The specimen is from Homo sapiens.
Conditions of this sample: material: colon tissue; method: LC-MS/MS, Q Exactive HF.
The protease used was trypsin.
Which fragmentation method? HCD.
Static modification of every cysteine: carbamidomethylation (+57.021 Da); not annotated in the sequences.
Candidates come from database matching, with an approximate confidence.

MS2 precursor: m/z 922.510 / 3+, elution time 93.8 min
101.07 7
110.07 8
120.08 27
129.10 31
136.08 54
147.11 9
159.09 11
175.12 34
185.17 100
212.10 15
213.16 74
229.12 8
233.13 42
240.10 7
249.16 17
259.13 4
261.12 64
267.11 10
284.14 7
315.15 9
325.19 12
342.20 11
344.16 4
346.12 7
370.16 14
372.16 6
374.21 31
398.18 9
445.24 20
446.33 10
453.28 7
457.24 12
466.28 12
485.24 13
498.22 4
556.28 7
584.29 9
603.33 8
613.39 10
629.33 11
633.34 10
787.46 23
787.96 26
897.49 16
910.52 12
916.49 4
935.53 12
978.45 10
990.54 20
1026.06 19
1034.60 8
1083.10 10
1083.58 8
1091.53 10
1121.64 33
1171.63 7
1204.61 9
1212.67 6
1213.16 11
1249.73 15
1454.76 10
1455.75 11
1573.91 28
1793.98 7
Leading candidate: IVEPYIAWGYPNLKSVNELIYKR
P(correct): 99%
Theoretical neutral mass: 2764.4952 Da
Bond coverage: 12 of 22
Measured neutral mass: 2764.508 Da
Peak annotations:
175.12 → y(1)
466.28 → y(3)
935.53 → y(7)
1034.60 → y(8)
1121.64 → y(9)
1249.73 → y(10)
1573.91 → y(13)
787.46 → y(13) 2+
1793.98 → y(15)
897.49 → y(15) 2+
990.54 → y(16) 2+
1026.06 → y(17) 2+
1212.67 → y(20) 2+
213.16 → b(2)
342.20 → b(3)
185.17 → a(2)
916.49 → parent-H2O 3+
212.10 → internal PN
229.12 → internal VE
233.13 → internal PY-CO
261.12 → internal PY
315.15 → internal AWG
325.19 → internal PNL
374.21 → internal PYI
445.24 → internal PYIA
453.28 → internal PNLK
136.08 → imm Y
159.09 → imm W
787.96 → y(13) 2+ 13C
1213.16 → y(20) 2+ 13C